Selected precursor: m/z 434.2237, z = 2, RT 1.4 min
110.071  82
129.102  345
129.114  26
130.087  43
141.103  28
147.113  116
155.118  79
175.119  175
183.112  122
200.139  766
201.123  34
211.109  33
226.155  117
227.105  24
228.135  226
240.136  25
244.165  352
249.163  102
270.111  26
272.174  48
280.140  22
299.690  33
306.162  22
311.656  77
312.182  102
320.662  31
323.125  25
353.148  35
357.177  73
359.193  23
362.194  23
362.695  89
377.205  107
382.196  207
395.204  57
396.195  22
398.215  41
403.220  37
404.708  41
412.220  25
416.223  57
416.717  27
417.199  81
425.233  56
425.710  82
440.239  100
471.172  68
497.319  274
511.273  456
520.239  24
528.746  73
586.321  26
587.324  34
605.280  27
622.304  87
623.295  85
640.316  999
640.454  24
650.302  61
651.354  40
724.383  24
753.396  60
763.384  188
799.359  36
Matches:
1. NLEAQHR (confident, 99%)
Theoretical neutral mass: 866.4359 Da; Error: -3.5 ppm; Share of listed intensity explained: 52%; Bonds covered: 6 of 6; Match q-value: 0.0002; Order not fixed by the main ion series: none
Matched peaks: 110.071 = H immonium, 129.114 = R immonium, 175.119 = y1, 200.139 = a2, 211.109 = b2-NH3, 228.135 = b2, 311.656 = y5-H2O^2, 312.182 = y2, 320.662 = y5^2, 357.177 = b3, 377.205 = y6^2, 425.710 = precursor-NH3^2, 440.239 = y3, 511.273 = y4, 622.304 = y5-H2O, 623.295 = y5-NH3, 640.316 = y5, 753.396 = y6

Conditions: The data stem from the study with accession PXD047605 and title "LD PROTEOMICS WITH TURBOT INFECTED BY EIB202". Organism of origin: Scophthalmus maximus. Recorded for this sample: material: liver lipid droplets; time: 48 hours post-injection; treatment: PBS injection (control). Digestion enzyme: trypsin. Note that the data were acquired on Q Exactive HF with HCD fragmentation.